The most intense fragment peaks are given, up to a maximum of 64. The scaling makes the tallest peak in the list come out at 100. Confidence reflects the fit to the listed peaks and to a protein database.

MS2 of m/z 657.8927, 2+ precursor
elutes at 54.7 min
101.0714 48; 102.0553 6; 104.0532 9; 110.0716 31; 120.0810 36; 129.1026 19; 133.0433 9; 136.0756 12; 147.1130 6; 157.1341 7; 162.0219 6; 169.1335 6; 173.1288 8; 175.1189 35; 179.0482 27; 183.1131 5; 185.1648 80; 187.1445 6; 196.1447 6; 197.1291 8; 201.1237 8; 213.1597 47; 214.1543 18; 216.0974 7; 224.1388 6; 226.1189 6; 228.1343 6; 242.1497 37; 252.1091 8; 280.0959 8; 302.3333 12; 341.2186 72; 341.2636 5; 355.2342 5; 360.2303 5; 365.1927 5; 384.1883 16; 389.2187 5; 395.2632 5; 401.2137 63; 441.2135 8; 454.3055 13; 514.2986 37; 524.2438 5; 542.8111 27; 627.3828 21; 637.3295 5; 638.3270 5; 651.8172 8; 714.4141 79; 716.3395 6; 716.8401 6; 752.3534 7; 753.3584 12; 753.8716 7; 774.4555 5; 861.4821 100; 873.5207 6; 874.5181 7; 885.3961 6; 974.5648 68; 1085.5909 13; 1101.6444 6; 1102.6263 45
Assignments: {"imm Q": 101.0714, "imm E": 102.0553, "imm F": 120.0810, "internal SL-CO": 173.1288, "y1": 175.1189, "internal SL-H2O": 183.1131, "a2": 185.1648, "internal SL": 201.1237, "b2": 213.1597, "internal IQ-CO": 214.1543, "internal IQ": 242.1497, "b3": 341.2186, "internal IQL": 355.2342, "y3-NH3": 384.1883, "internal QLF": 389.2187, "y3": 401.2137, "b4": 454.3055, "y4": 514.2986, "y9-H2O++": 542.8111, "y5": 627.3828, "y6": 714.4141, "y7": 861.4821, "y8": 974.5648, "y9-NH3": 1085.5909, "y9": 1102.6263}
First choice: VIQLFSLLPER (prob. 0.99)
Molecular formula: C62H103N15O16 | Mass error: +0.1 ppm | Share of listed intensity explained: 73% | Backbone bonds with an ion: 8 of 10

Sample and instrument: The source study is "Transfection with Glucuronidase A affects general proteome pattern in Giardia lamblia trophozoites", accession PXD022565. The material is from Giardia duodenalis assemblage B. The sample: strain: WBC6; material: trophozoites; genotype: wild type (untransfected); medium: modified TYI-S-33. The peptides result from digestion with trypsin. Mass spectrometer: Q Exactive HF. Fragmentation method: HCD.